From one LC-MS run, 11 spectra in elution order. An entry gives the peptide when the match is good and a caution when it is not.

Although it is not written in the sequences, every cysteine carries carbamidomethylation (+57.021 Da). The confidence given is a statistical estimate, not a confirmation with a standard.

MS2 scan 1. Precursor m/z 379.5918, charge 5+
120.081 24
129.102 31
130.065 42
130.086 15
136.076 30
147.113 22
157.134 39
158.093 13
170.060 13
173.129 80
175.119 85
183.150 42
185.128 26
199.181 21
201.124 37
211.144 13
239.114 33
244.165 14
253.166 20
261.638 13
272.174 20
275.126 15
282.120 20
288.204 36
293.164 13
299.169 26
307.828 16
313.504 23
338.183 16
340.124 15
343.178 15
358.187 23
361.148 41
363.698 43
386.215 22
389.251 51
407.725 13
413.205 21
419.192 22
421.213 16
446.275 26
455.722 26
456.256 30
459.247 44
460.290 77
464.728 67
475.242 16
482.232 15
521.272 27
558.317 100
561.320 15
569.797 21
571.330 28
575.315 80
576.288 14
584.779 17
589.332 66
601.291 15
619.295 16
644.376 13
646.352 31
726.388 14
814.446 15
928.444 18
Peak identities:
175.119,y1
288.204,y2
389.251,y3
460.290,y4
589.332,y5
726.388,y6
363.698,y6^2
421.213,y7^2
928.444,y8
464.728,y8^2
521.272,y9^2
569.797,y10^2
282.120,b2
482.232,b4
619.295,b5
584.779,b10^2
158.093,y1-NH3
455.722,y8-H2O^2
601.291,b5-H2O
338.183,internal HVT
340.124,internal SDH
413.205,internal PISD
475.242,internal HVTH
Sequences that fit:
1) (carb)-THVTHHPISDHEATLR, low
2) (carb)-THVTHHPLSDHEATLR, low
I/L variants: identical fragment masses.
Measured neutral mass: 1892.923 Da

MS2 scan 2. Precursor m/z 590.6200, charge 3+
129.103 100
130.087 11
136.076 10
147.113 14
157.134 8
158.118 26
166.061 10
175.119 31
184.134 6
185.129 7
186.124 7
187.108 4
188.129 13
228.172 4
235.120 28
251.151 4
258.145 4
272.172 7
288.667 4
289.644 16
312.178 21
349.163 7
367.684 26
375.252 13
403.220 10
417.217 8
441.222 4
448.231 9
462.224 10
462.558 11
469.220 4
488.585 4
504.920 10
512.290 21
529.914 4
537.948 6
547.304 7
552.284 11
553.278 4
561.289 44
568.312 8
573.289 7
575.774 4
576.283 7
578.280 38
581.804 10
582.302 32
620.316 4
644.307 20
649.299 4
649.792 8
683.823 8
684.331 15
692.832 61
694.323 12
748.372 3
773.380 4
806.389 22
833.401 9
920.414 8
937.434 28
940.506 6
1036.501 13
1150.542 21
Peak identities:
175.119,y1
312.178,y2
441.222,y3
578.280,y4
289.644,y4^2
806.389,y6
937.434,y7
469.220,y7^2
1036.501,y8
1150.542,y9
575.774,y9^2
644.307,y10^2
692.832,y11^2
462.224,y11^3
504.920,y12^3
537.948,y13^3
620.316,b5
367.684,b6^2
417.217,b7^2
920.414,y7-NH3
683.823,y11-H2O^2
748.372,y12-NH3^2
349.163,internal PHN
448.231,internal PHNV
462.558,y11^3 M+1
Sequences that fit:
1) (carb)-DVKPHNVMIDHEHR, very high
Error: -2.6 ppm
Bond coverage: 12 of 13
Measured neutral mass: 1768.838 Da

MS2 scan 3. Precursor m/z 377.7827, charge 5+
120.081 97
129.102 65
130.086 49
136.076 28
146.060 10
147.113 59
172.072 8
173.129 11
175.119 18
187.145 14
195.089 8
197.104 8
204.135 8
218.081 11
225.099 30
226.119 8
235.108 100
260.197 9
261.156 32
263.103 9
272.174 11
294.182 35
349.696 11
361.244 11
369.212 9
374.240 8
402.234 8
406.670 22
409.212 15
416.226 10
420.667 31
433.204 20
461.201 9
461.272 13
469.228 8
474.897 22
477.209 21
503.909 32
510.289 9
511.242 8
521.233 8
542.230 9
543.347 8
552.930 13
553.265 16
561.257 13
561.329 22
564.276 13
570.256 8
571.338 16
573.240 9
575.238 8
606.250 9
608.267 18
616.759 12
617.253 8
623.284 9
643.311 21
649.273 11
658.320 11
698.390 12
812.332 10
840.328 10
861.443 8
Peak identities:
147.113,y1
260.197,y2
361.244,y3
561.329,y5
698.390,y6
349.696,y6^2
861.443,y7
564.276,y9^2
643.311,y11^2
474.897,y12^3
503.909,y13^3
552.930,y14^3
129.102,y1-H2O
130.086,y1-NH3
120.081,F immonium
136.076,Y immonium
553.265,y14^3 M+1
Sequences that fit:
1) LN(deam)FSHGTHEYHAETIK, very high
Error: -1.6 ppm
Bond coverage: 11 of 15
Measured neutral mass: 1883.877 Da

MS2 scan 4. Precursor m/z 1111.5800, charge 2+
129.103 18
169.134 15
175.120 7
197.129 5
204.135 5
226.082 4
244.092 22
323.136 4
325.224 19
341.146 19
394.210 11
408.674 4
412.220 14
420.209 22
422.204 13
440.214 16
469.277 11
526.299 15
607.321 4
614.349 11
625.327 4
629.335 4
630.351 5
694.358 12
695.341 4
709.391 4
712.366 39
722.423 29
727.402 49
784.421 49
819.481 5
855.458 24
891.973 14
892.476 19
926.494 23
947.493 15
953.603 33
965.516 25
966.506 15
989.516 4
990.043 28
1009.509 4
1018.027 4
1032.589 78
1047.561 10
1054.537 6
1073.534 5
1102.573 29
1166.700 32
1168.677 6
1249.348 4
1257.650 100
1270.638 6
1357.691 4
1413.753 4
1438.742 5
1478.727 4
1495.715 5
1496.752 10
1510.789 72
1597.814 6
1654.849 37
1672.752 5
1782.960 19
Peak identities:
204.135,y2
420.209,y4
630.351,y6
727.402,y7
784.421,y8
855.458,y9
926.494,y10
1257.650,y13
629.335,y13^2
1413.753,y15
1510.789,y16
1597.814,y17
1654.849,y18
1782.960,y19
891.973,y19^2
990.043,y21^2
244.092,b2
341.146,b3
440.214,b4
625.327,b6
712.366,b7
965.516,b10
1438.742,b15
129.103,y1-H2O
709.391,y7-H2O
226.082,b2-H2O
323.136,b3-H2O
422.204,b4-H2O
607.321,b6-H2O
694.358,b7-H2O
695.341,b7-NH3
947.493,b10-H2O
1478.727,b16-NH3
412.220,a4
1102.573,p-H2O^2
169.134,internal PV-CO
197.129,internal PV
325.224,internal PVK
469.277,internal PVKGS
892.476,y19^2 M+1
Sequences that fit:
1) ENPVKGSPGVPSFAAGPPISEGK, very high
Error: +3.4 ppm
Bond coverage: 15 of 22
Measured neutral mass: 2221.145 Da

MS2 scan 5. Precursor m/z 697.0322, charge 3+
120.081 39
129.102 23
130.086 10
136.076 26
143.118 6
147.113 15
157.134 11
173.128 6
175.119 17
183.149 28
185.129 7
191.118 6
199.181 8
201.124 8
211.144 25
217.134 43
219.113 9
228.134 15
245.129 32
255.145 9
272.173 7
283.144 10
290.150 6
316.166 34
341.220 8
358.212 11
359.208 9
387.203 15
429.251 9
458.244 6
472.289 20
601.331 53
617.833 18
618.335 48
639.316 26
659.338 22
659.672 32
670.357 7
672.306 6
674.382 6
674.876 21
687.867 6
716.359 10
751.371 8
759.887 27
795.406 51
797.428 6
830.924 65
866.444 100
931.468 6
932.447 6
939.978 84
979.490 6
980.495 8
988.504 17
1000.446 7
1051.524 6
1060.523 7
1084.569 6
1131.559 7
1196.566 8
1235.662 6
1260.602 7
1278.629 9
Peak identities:
175.119,y1
272.173,y2
359.208,y3
472.289,y4
601.331,y5
716.359,y6
639.316,y11^2
759.887,y13^2
795.406,y14^2
830.924,y15^2
866.444,y16^2
939.978,y17^2
988.504,y18^2
659.338,y18^3
211.144,b2
358.212,b3
429.251,b4
255.145,y2-NH3
228.134,y4-NH3^2
1260.602,y11-NH3
751.371,y13-NH3^2
931.468,y17-NH3^2
183.149,a2
173.128,internal IS-CO
191.118,internal FA-CO
201.124,internal IS
217.134,internal PF-CO
219.113,internal FA
245.129,internal PF
290.150,internal FAA
316.166,internal PFA
387.203,internal PFAA
458.244,internal PFAAA
120.081,F immonium
659.672,y18^3 M+1
Sequences that fit:
1) LPFAAAQIGNSFRN(deam)EISPR, very high
Error: -0.2 ppm
Bond coverage: 13 of 18
Measured neutral mass: 2088.075 Da

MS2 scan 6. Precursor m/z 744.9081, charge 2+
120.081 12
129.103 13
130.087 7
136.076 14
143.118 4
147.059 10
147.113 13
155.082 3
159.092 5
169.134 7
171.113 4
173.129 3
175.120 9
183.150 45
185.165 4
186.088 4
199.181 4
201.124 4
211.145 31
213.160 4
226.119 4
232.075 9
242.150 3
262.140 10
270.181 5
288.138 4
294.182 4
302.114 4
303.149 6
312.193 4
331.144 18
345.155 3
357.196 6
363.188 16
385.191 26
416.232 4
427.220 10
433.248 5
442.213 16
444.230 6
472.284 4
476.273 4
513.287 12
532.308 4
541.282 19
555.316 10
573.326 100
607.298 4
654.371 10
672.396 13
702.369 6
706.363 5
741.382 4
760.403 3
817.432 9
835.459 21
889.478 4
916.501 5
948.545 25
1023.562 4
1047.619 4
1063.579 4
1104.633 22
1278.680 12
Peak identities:
147.113,y1
262.140,y2
363.188,y3
476.273,y4
573.326,y5
672.396,y6
835.459,y7
948.545,y8
1047.619,y9
1104.633,y10
385.191,b3
442.213,b4
541.282,b5
654.371,b6
817.432,b7
916.501,b8
129.103,y1-H2O
130.087,y1-NH3
555.316,y5-H2O
357.196,a3
513.287,a5
183.150,internal PL-CO
185.165,internal VI-CO
211.145,internal PL
213.160,internal VI
270.181,internal GVI
288.138,internal MGV
294.182,internal PLT-H2O
312.193,internal PLT
427.220,internal PLTD
433.248,internal GVIY
136.076,Y immonium
Sequences that fit:
1) (carb)-PLMGVIYVPLTDK, very high
Error: -2.8 ppm
Bond coverage: 10 of 12
Measured neutral mass: 1487.802 Da

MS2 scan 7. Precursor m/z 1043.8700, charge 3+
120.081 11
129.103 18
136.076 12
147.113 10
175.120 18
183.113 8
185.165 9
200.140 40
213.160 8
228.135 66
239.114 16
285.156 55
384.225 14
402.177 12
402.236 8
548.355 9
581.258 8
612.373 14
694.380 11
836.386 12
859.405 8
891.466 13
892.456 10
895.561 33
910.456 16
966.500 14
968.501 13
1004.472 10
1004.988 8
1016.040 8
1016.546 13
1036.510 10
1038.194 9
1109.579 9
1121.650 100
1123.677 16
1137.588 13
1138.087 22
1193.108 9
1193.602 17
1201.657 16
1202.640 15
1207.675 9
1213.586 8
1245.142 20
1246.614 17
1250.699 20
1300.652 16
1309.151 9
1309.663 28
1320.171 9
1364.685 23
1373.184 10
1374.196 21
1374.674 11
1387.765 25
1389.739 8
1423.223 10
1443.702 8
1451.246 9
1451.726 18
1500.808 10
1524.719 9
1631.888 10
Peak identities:
175.120,y1
548.355,y4
895.561,y7
1121.650,y9
1250.699,y10
1387.765,y11
694.380,y11^2
1500.808,y12
1631.888,y13
966.500,y15^2
1016.040,y16^2
1137.588,y18^2
1245.142,y20^2
1309.151,y21^2
1373.184,y22^2
1451.246,y24^2
228.135,b2
285.156,b3
384.225,b4
1004.472,b17^2
1193.108,y19-NH3^2
1300.652,y21-NH3^2
1364.685,y22-NH3^2
200.140,a2
120.081,F immonium
136.076,Y immonium
1016.546,y16^2 M+1
1138.087,y18^2 M+1
1193.602,y19-NH3^2 M+1
1309.663,y21^2 M+1
Sequences that fit:
1) NLGVQQSQGWVHYMIHEPEPHILLFR isolated at M+1, high
Bond coverage: 16 of 25
Measured neutral mass: 3128.588 Da (M+1 peak)

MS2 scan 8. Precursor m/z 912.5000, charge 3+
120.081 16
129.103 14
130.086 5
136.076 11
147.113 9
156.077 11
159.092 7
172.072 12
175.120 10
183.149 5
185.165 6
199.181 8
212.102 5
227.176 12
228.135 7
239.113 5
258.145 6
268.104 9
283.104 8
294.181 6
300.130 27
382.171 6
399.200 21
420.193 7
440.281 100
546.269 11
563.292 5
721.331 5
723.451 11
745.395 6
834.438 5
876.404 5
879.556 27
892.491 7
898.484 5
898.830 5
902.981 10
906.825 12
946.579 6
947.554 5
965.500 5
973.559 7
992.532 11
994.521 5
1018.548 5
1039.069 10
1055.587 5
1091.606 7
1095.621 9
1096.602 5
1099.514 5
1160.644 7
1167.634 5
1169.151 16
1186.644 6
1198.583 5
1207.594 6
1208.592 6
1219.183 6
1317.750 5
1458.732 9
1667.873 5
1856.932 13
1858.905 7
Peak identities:
175.120,y1
879.556,y8
440.281,y8^2
973.559,y18^2
1039.069,y19^2
1095.621,y20^2
1169.151,y21^2
172.072,b1
300.130,b2
399.200,b3
546.269,b4
1856.932,b16
1160.644,y21-NH3^2
283.104,b2-NH3
382.171,b3-NH3
906.825,p-NH3^3
199.181,internal II-CO
227.176,internal II
228.135,internal QV
120.081,F immonium
Sequences that fit:
1) (carb)-QQVFIMAATNRPDIIDPAILRPGR, high
Error: +3.0 ppm
Bond coverage: 8 of 23
Measured neutral mass: 2734.478 Da

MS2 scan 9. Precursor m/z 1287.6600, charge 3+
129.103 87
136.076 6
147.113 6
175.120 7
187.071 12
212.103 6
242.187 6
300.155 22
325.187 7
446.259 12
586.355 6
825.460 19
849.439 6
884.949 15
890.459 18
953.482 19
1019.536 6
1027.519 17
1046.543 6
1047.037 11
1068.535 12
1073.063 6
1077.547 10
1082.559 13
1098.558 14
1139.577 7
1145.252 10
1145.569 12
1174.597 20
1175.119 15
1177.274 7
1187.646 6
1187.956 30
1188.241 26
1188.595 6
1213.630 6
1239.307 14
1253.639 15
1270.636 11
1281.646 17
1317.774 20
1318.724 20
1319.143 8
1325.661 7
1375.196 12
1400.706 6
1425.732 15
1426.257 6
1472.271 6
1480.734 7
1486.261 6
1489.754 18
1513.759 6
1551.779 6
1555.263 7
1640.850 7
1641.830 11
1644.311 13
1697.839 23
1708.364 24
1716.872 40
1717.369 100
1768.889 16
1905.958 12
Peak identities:
147.113,y1
446.259,y4
890.459,y9
1027.519,y10
1098.558,y11
1325.661,y13
1640.850,y16
1697.839,y17
849.439,y17^2
1768.889,y18
884.949,y18^2
1905.958,y19
953.482,y19^2
1174.597,y23^2
1253.639,y25^2
1489.754,y29^2
1555.263,y30^2
1717.369,y33^2
187.071,b2
300.155,b3
1513.759,b14
1047.037,b19^2
1082.559,b20^2
1486.261,b28^2
1708.364,b33^2
129.103,y1-H2O
1480.734,y29-H2O^2
1281.646,p-H2O^3
212.103,internal PN
242.187,internal IK
325.187,internal PNL
Sequences that fit:
1) DAIKPNLMQ(deam)TLEGTPVFVHAGPFANIAHGNSSVLADK, high
Error: +0.4 ppm
Bond coverage: 17 of 36
Measured neutral mass: 3859.958 Da

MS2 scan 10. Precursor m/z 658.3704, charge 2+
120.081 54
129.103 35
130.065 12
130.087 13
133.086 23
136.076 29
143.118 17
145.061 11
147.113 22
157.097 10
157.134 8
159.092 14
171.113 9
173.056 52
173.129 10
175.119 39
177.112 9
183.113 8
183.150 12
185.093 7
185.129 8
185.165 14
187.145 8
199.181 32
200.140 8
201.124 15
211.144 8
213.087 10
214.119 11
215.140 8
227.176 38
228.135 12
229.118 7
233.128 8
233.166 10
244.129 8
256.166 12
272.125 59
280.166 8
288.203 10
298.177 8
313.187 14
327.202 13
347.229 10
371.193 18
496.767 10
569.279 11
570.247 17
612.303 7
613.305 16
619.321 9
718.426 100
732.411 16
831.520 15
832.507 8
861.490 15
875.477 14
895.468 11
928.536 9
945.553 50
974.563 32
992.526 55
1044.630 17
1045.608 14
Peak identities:
175.119,y1
718.426,y6
945.553,y8
1044.630,y9
173.056,b1
272.125,b2
371.193,b3
928.536,y8-NH3
145.061,a1
244.129,a2
280.166,internal IPS-H2O
298.177,internal IPS
313.187,internal VVN
327.202,internal VNI
120.081,F immonium
Sequences that fit:
1) (carb)-Q(deam)VVNIPSFIVR, very high
Error: -2.5 ppm
Bond coverage: 5 of 10
Measured neutral mass: 1314.726 Da

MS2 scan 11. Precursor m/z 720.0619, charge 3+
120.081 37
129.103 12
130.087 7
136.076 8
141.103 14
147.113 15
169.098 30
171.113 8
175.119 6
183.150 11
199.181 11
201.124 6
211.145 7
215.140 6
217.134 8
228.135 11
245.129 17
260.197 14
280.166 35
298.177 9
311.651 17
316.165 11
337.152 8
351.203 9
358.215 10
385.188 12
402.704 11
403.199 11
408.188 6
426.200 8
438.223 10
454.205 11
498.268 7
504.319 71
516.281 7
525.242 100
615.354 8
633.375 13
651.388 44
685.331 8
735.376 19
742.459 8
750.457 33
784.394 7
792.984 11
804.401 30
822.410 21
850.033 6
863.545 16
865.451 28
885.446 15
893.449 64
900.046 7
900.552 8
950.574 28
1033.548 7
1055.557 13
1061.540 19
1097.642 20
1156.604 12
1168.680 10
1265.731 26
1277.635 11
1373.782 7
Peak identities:
147.113,y1
260.197,y2
504.319,y4
651.388,y5
750.457,y6
863.545,y7
950.574,y8
1097.642,y9
1168.680,y10
1265.731,y11
633.375,y11^2
735.376,b8
129.103,y1-H2O
130.087,y1-NH3
141.103,internal AP-CO
169.098,internal AP
183.150,internal PL-CO
201.124,internal LS
211.145,internal PL
217.134,internal FP-CO
245.129,internal FP
280.166,internal PLS-H2O
298.177,internal PLS
316.165,internal PAF
358.215,internal PFL
403.199,internal PAFS
516.281,internal PAFSL
615.354,internal PAFSLV
120.081,F immonium
Sequences that fit:
1) (ac)-GEPGAAPLSAPAFSLVFPFLK, high
Error: +5.9 ppm
Bond coverage: 11 of 20
Measured neutral mass: 2157.164 Da

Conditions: Species of origin: Homo sapiens. Conditions of this sample: run type: fraction series; strain: HEK293; material: cells; dose: 250 µg peptide; fraction: 05. Proteins were digested with trypsin. For these spectra the fragmentation method was HCD.